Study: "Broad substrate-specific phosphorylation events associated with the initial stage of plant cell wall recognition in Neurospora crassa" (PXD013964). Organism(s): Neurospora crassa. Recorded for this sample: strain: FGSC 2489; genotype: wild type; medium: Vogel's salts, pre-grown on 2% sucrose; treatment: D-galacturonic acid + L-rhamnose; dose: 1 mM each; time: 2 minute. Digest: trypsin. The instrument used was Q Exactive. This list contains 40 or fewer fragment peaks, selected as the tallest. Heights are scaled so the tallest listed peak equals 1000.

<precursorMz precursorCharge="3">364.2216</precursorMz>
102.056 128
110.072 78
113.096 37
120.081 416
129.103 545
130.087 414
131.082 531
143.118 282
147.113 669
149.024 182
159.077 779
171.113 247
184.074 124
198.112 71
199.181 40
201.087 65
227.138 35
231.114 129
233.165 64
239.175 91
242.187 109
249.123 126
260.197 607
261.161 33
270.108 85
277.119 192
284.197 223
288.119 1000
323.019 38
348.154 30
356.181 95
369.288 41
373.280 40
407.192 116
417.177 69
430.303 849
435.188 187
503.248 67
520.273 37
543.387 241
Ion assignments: y1 +K at 147.113; y2 +L at 260.197; y3 +L at 373.280; y4 +G at 430.303; y5 +L at 543.387; b2 +SA at 159.077; b3 +E at 288.119; b4 +F at 435.188; y1-H2O at 129.103; y1-NH3 at 130.087; y2-H2O at 242.187; b3-H2O at 270.108; b4-H2O at 417.177; a2 at 131.082; a4 at 407.192; int(LG-CO) at 143.118; int(LG) at 171.113; int(AE) at 201.087; int(FL-CO) at 233.165; int(EF-CO) at 249.123; int(FL) at 261.161; int(EF) at 277.119; int(LLG) at 284.197; int(AEF) at 348.154; Imm-E at 102.056; Imm-F at 120.081
First choice: SAEFLLGLLK
Reliability: 99%
Theoretical neutral mass: 1089.6434 Da | Precursor mass error: -0.4 ppm | Intensity explained: 88% | Backbone bonds with an ion: 8 of 9 | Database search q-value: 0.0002 | Source protein: Large ribosomal subunit protein uL22 (rpl-17, Q9HE25) | Position in protein: 87-96 | Organism: Neurospora crassa | Precursor neutral mass: 1089.643 Da | Stretches of unproven order: S1-A2